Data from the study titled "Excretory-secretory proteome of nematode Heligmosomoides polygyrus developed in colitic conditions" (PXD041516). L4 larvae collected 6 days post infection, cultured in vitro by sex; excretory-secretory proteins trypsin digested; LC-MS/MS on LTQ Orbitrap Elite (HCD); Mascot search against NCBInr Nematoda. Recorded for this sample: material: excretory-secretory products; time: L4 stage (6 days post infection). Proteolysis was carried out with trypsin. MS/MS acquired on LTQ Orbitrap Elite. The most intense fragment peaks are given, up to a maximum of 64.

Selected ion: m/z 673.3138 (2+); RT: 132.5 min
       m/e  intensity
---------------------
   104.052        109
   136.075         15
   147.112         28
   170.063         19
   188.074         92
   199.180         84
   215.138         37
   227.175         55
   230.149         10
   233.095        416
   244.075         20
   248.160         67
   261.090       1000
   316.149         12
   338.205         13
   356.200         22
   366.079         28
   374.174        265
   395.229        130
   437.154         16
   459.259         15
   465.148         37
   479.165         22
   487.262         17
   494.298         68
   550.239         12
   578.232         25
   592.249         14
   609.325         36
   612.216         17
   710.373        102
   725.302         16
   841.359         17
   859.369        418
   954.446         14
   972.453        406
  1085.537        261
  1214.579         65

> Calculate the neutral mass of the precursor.
The value is 1344.613 Da, the product of (m/z − 1.00728) and 2.

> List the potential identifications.
MEILC[+45.9877]TDVFTK
Probability correct: 99%
Alternative assignments: none

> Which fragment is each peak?
y1+ +K at 147.112, y2+ +T at 248.160, y3+ +F at 395.229, y4+ +V at 494.298, y5+ +D at 609.325, y6+ +T at 710.373, y7+ +C[+45.9877] at 859.369, y8+ +L at 972.453, y9+ +I at 1085.537, y10+ +E at 1214.579, b2+ +ME at 261.090, b3+ +I at 374.174, b4+ +L at 487.262, y2-H2O+ at 230.149, y7-H2O+ at 841.359, y8-H2O+ at 954.446, a2+ at 233.095, internal IL-CO at 199.180, internal IL at 227.175, internal TDV at 316.149, internal C[+45.9877]TD at 366.079, internal C[+45.9877]TDV at 465.148, internal LC[+45.9877]TD at 479.165, M immonium at 104.052

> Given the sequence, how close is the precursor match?
The computed m/z is 673.3137; the error is therefore +0.2 ppm.

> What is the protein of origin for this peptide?
F-BAR domain-containing protein (HPBE_LOCUS9834, A0A3P7ZEG5), residues 259 to 269.

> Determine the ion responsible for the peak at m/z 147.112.
m/z 147.112, ion y1+, the last residue (K), charge 1+.

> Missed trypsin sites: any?
None present.